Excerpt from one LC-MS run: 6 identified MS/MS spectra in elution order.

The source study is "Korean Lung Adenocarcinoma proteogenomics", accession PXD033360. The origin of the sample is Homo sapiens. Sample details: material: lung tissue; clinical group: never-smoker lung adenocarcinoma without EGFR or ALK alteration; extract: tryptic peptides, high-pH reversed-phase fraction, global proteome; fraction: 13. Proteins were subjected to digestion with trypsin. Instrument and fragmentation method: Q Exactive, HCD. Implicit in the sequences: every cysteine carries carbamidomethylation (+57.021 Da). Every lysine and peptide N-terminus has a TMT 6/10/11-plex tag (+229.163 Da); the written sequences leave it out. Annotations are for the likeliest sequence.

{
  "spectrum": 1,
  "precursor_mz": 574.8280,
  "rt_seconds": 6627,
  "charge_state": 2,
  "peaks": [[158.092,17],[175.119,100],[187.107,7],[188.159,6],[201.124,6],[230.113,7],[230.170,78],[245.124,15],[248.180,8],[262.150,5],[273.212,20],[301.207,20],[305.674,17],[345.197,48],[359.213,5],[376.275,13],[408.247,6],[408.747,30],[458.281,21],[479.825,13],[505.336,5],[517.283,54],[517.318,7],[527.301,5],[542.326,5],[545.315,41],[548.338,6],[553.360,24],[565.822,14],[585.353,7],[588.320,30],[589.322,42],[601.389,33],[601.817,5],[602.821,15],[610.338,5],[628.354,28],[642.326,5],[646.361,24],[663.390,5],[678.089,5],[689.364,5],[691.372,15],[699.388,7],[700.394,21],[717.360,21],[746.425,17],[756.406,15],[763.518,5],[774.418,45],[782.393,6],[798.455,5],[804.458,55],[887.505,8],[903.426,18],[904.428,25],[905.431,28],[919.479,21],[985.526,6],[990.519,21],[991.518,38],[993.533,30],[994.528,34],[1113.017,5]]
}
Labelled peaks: 158.092 is y1-NH3 | 175.119 is y1 | 230.170 is intact tag | 245.124 is y2-NH3 | 262.150 is y2 | 345.197 is b1 | 458.281 is b2 | 517.318 is a3 | 527.301 is b3-H2O | 545.315 is b3 | 565.822 is p-H2O 2+ | 628.354 is b4-H2O | 646.361 is b4 | 691.372 is y6 | 746.425 is a5 | 756.406 is b5-H2O | 774.418 is b5 | 804.458 is y7 | 887.505 is b6
Possible identities:
- DLSTQLSR [confident, 99%]
Protein match: ABI gene family member 3 (ABI3, Q9P2A4); Stretches of unproven order: none

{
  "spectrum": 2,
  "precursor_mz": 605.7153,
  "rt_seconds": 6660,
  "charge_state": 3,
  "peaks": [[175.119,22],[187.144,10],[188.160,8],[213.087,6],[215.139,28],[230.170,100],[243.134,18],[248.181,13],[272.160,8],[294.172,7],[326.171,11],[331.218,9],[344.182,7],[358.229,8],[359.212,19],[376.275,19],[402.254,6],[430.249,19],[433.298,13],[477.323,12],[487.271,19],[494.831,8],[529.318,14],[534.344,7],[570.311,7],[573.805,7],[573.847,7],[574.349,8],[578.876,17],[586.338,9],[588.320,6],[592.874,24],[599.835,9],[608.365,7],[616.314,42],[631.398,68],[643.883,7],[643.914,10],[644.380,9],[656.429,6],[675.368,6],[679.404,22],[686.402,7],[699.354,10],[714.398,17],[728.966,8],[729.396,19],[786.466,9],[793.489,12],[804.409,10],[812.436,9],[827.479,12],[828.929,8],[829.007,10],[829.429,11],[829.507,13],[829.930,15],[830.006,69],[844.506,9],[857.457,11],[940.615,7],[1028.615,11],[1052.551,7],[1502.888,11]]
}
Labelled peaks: 230.170 is intact tag | 331.218 is a1 | 359.212 is b1 | 376.275 is y1 | 402.254 is a2 | 430.249 is b2 | 433.298 is y2 | 494.831 is y5 2+ | 529.318 is b3 | 534.344 is y3 | 586.338 is b4 | 592.874 is b7 2+ | 631.398 is y4 | 643.914 is y8 2+ | 656.429 is GQLK internal | 686.402 is a5 | 714.398 is b5 | 728.966 is y10 2+ | 827.479 is b6
Possible identities:
- EAVGQLKPTGK [confident, 99%]
Protein match: Nestin (NES, P48681); Stretches of unproven order: none

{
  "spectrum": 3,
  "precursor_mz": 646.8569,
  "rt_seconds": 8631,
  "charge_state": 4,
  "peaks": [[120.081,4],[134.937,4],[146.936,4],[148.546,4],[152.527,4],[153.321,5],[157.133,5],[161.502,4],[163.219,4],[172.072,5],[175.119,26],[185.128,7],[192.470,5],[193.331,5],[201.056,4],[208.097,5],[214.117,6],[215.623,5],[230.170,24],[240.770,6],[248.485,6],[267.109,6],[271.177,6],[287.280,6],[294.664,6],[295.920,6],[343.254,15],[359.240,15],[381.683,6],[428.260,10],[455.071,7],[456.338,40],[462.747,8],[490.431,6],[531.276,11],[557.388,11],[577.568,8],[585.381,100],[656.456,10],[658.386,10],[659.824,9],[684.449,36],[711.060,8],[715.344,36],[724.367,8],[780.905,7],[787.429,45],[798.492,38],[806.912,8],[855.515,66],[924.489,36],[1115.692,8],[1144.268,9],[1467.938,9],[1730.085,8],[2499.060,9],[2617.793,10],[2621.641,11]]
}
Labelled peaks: 157.133 is AL-CO internal | 172.072 is NG internal | 175.119 is y1 | 185.128 is AL internal | 214.117 is VN internal | 230.170 is intact tag | 267.109 is EH internal | 271.177 is y2-NH3 | 343.254 is b1 | 359.240 is y3 | 456.338 is b2 | 462.747 is y8 2+ | 531.276 is y9 2+ | 557.388 is a3 | 585.381 is b3 | 656.456 is a4 | 658.386 is y6 | 659.824 is y12 2+ | 684.449 is b4 | 715.344 is y13-NH3 2+ | 787.429 is y7 | 798.492 is b5 | 806.912 is y15-H2O 2+ | 855.515 is b6 | 924.489 is y8
Possible identities:
- LLEVNGVALQGAEHHEAVEALR [confident, 99%]
Protein match: Protein scribble homolog (SCRIB, Q14160); Stretches of unproven order: V7-Q10, G11-E13, A17-E19, A20-L21

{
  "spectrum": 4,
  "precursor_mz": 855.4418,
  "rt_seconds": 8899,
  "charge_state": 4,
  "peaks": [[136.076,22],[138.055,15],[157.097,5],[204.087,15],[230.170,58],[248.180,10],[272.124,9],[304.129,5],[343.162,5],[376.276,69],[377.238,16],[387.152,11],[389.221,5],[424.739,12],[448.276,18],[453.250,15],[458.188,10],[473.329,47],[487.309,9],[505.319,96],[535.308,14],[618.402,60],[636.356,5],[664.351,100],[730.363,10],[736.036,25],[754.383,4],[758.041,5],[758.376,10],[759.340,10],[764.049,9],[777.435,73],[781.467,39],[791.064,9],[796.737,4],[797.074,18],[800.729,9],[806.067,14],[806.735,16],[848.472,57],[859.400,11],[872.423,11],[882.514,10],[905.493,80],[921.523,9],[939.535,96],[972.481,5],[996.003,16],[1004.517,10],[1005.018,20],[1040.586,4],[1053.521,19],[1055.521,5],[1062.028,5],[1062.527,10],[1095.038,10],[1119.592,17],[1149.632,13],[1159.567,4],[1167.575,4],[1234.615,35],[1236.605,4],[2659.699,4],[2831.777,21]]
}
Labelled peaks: 136.076 is imm. Y | 157.097 is GV internal | 230.170 is intact tag | 272.124 is GVD internal | 343.162 is AGVD internal | 376.276 is y1 | 377.238 is b1 | 387.152 is GVDD internal | 448.276 is b2 | 487.309 is y2-H2O | 505.319 is y2 | 535.308 is b3 | 618.402 is y3 | 636.356 is a4 | 664.351 is b4 | 777.435 is b5 | 781.467 is y4 | 848.472 is b6 | 882.514 is y5 | 905.493 is b7 | 921.523 is y6-H2O | 939.535 is y6 | 996.003 is b18 2+ | 1053.521 is b19 2+ | 1119.592 is b9 | 1149.632 is y8-NH3 | 1234.615 is b10
Possible identities:
- FASEIAGVDDLGTTGRGNDM[Oxidation]QVGTYIEK [probable, 90%]
Protein match: NADH-ubiquinone oxidoreductase 75 kDa subunit, mitochondrial (NDUFS1, P28331); Stretches of unproven order: V8-D9, L11-N18, M20-V22

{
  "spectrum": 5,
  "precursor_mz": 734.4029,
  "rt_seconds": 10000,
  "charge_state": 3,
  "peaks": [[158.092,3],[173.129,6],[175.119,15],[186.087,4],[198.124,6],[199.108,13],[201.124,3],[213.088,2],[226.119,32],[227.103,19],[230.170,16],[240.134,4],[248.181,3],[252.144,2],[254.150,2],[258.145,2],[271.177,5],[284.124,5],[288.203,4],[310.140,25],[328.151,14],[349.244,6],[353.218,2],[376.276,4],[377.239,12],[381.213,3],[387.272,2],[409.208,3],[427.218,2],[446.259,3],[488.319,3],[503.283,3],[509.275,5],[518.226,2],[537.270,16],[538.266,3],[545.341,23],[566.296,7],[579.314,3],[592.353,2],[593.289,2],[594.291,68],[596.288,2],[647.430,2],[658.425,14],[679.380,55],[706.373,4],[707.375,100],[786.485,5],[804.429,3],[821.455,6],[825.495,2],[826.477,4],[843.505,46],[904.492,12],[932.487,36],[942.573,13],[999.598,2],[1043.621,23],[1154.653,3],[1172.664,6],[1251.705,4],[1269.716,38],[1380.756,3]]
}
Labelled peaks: 158.092 is y1-NH3 | 173.129 is TV-CO internal | 175.119 is y1 | 186.087 is GQ internal | 198.124 is PQ-CO internal | 199.108 is PE-CO internal | 201.124 is TV internal | 226.119 is PQ internal | 227.103 is PE internal | 230.170 is intact tag | 240.134 is TVG-H2O internal | 258.145 is TVG internal | 271.177 is y2-NH3 | 288.203 is y2 | 310.140 is PET-H2O internal | 328.151 is PET internal | 349.244 is a1 | 377.239 is b1 | 387.272 is y3 | 427.218 is PETV internal | 488.319 is y4 | 509.275 is a2 | 537.270 is b2 | 545.341 is y5 | 566.296 is a3 | 594.291 is b3 | 658.425 is y6 | 679.380 is a4 | 707.375 is b4 | 786.485 is y7 | 804.429 is b5 | 825.495 is y8-H2O | 826.477 is y8-NH3 | 843.505 is y8 | 904.492 is a6 | 932.487 is b6 | 942.573 is y9 | 1043.621 is y10 | 1154.653 is y11-H2O | 1172.664 is y11 | 1251.705 is y12-H2O | 1269.716 is y12 | 1380.756 is y13-NH3
Possible identities:
- FCGLPQPETVGQLGTVLR [confident, 99%]
Protein match: Myeloperoxidase (MPO, P05164); Stretches of unproven order: none

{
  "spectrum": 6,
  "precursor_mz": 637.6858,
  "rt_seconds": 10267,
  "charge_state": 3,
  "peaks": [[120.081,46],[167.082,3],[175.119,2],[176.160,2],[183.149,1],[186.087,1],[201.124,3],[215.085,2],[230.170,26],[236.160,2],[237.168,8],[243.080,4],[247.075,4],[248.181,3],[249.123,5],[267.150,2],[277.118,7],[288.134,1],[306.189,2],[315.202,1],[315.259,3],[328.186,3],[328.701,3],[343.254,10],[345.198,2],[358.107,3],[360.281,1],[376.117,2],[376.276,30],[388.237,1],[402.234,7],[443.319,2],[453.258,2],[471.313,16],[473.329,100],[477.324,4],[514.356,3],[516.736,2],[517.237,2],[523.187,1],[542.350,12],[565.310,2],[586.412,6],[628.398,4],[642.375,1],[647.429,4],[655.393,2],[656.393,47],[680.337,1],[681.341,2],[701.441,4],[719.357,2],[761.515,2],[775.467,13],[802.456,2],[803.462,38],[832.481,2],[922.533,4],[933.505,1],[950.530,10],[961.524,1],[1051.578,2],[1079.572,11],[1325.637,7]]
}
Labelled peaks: 120.081 is imm. F | 186.087 is AN internal | 230.170 is intact tag | 237.168 is y2 2+ | 247.075 is MD internal | 249.123 is FE-CO internal | 277.118 is FE internal | 315.259 is a1 | 343.254 is b1 | 358.107 is EMD-H2O internal | 376.117 is EMD internal | 376.276 is y1 | 443.319 is a2 | 471.313 is b2 | 473.329 is y2 | 514.356 is a3 | 523.187 is FEMD internal | 542.350 is b3 | 586.412 is y3 | 628.398 is a4 | 656.393 is b4 | 701.441 is y4 | 775.467 is a5 | 803.462 is b5 | 832.481 is y5 | 922.533 is a6 | 933.505 is b6-NH3 | 950.530 is b6 | 961.524 is y6 | 1051.578 is a7 | 1079.572 is b7 | 1325.637 is b9
Possible identities:
- LQANFFEMDIPK [confident, 99%]
Protein match: Protein argonaute-2 (AGO2, Q9UKV8); Stretches of unproven order: none